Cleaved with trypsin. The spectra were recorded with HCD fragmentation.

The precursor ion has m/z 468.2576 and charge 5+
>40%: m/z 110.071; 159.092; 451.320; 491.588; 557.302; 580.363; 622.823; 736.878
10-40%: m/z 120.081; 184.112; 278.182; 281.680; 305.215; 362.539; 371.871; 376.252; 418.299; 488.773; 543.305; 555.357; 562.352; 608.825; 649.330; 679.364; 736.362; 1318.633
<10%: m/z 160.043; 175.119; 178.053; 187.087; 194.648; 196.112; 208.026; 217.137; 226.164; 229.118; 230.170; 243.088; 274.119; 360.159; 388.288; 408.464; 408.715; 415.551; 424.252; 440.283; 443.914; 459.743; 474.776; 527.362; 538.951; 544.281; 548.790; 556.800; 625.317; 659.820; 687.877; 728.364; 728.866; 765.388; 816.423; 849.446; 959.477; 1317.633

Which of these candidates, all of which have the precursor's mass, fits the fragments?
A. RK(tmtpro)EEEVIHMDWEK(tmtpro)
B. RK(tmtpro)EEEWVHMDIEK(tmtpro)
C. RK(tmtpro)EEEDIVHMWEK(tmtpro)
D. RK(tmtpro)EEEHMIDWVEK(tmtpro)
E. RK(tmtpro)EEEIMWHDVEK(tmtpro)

Choice D (RK(tmtpro)EEEHMIDWVEK(tmtpro)). Matching b and y ions: 5 for A, 6 for B, 5 for C, 12 for D and 5 for E.

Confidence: almost certain, 99%
Annotation: 110.071 = imm. H | 159.092 = imm. W | 226.164 = y1 2+ | 229.118 = internal ID | 281.680 = y2-H2O 2+ | 305.215 = intact tag | 360.159 = internal MID | 371.871 = b6 3+ | 415.551 = b7 3+ | 424.252 = b4 2+ | 451.320 = y1 | 488.773 = b5 2+ | 491.588 = b9 3+ | 548.790 = b6-NH3 2+ | 557.302 = b6 2+ | 562.352 = y2-H2O | 580.363 = y2 | 622.823 = b7 2+ | 679.364 = b8 2+ | 728.364 = b9-NH3 2+ | 728.866 = b9-NH3 2+ 13C | 736.878 = b9 2+